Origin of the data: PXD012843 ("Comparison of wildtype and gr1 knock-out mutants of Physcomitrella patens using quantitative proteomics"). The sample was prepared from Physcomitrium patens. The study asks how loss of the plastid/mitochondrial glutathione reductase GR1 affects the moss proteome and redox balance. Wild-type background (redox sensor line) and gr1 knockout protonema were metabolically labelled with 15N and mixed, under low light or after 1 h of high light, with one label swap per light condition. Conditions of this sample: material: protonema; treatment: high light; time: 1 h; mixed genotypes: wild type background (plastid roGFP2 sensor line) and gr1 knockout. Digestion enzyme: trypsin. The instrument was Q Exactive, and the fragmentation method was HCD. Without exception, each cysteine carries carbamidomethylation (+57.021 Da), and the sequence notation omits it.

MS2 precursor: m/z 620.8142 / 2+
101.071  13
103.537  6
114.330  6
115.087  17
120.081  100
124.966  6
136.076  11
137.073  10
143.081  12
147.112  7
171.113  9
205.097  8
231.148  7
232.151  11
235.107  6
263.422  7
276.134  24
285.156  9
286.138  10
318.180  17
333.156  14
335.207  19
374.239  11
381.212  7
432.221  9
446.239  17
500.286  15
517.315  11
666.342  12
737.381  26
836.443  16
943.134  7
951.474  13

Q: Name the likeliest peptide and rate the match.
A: AAFDVAYENIK, confident, 99%

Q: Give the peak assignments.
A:
115.087 a_2
120.081 imm F
136.076 imm Y
143.081 b_2
147.112 y_1
171.113 internal VA
235.107 internal AY
286.138 internal DVA
374.239 y_3
666.342 y_5
737.381 y_6
836.443 y_7
951.474 y_8